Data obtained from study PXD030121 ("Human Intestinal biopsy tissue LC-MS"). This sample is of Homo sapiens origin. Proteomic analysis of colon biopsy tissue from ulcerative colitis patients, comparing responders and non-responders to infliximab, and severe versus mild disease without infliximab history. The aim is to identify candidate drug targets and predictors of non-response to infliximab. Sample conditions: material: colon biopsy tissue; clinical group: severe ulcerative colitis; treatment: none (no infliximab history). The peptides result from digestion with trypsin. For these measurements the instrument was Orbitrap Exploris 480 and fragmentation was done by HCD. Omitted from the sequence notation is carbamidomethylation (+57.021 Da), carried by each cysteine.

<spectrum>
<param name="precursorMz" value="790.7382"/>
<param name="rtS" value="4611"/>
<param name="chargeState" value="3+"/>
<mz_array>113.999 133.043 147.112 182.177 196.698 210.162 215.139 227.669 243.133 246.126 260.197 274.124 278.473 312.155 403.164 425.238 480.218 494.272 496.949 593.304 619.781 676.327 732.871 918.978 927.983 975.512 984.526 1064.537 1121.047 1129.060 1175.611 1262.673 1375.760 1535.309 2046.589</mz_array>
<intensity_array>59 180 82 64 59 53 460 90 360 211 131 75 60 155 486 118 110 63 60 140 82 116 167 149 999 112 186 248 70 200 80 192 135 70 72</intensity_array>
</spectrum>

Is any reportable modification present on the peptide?
No, none.

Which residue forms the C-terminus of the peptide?
Residue: lysine (K).

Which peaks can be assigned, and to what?
147.112 = y1 +K, 260.197 = y2 +L, 975.512 = y8, 1262.673 = y11 +SSL, 927.983 = y17^2, 984.526 = y18^2 +L, 1064.537 = y19^2 +C, 1129.060 = y20^2 +E, 243.133 = b2 +IE, 403.164 = b3 +C, 918.978 = y17-H2O^2, 215.139 = a2, 480.218 = int. PTSGH, 593.304 = int. PTSGHL, 133.043 = immonium C(cam)

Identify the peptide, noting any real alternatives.
#1 IECLPTSGHLSSLDQDLLMLK [99%]

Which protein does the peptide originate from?
Oxysterol-binding protein-related protein 11 (OSBPL11, Q9BXB4), residues 238 to 258.

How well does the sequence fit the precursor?
Since the calculated m/z is 790.7396, the error works out to -1.8 ppm.

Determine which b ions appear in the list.
b2 and b3.

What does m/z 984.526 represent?
m/z 984.526 = y18^2; the last 18 residues (LPTSGHLSSLDQDLLMLK), charge 2+.